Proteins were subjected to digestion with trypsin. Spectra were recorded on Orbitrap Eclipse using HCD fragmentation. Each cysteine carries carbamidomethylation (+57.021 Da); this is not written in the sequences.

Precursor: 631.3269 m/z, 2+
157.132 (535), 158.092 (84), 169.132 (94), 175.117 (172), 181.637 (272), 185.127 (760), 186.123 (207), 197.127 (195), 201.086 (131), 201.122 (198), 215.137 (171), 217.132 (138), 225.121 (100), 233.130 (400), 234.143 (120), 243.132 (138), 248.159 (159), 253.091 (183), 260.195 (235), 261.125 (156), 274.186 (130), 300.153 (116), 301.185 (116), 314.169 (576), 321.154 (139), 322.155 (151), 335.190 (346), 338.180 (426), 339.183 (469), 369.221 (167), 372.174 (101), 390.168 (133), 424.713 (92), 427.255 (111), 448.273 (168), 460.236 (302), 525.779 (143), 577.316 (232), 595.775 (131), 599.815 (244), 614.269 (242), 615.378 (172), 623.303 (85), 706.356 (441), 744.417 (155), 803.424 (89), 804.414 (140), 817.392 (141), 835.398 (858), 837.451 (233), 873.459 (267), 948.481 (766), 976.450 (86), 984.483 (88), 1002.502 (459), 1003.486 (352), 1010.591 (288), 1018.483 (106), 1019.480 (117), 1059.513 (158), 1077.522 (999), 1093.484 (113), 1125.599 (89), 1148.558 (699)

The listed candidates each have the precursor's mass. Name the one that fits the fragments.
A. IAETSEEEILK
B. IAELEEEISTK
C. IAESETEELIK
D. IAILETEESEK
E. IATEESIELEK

B
How many b and y ions does each candidate match? 6 for A, 12 for B, 6 for C, 3 for D and 3 for E.

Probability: 0.99
Explained peaks:
  157.132 a2
  185.127 b2
  201.086 internal-AE
  201.122 internal-IS
  215.137 internal-EL-CO
  225.121 internal-EL-H2O
  243.132 internal-EL
  248.159 y2
  314.169 b3
  335.190 y3
  372.174 internal-ELE
  427.255 b4
  448.273 y4
  577.316 y5
  706.356 y6
  817.392 y7-H2O
  835.398 y7
  948.481 y8
  1059.513 y9-H2O
  1077.522 y9
  1148.558 y10